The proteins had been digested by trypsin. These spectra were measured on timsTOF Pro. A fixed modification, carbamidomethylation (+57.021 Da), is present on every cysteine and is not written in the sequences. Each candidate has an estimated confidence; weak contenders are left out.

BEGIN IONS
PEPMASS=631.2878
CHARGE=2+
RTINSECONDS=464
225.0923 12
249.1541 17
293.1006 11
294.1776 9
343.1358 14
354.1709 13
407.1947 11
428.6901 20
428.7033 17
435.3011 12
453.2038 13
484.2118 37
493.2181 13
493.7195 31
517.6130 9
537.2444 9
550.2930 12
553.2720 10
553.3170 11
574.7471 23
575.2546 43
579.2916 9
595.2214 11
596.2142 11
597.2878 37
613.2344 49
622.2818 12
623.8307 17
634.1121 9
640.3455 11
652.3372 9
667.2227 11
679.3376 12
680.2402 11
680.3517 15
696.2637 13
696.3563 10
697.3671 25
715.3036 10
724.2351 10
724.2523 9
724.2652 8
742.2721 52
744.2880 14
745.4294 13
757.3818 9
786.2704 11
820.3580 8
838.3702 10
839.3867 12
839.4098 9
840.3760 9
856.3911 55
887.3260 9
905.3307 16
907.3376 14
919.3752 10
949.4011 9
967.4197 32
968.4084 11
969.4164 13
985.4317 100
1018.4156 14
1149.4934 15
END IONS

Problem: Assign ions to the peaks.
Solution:
  597.2878 y5
  696.3563 y6 +V
  856.3911 y7 +C
  428.7033 y7++
  985.4317 y8 +E
  493.2181 y8++
  574.7471 y9++ +Y
  1018.4156 b8
  579.2916 y5-H2O
  679.3376 y6-NH3
  838.3702 y7-H2O
  967.4197 y8-H2O
  968.4084 y8-NH3
  484.2118 y8-H2O++
  249.1541 a2
  622.2818 precursor-H2O++
  453.2038 internal VDHT
  969.4164 y8-NH3 M+1

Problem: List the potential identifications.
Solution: LYECVDHTPK
Confidence in the match: very high, 99%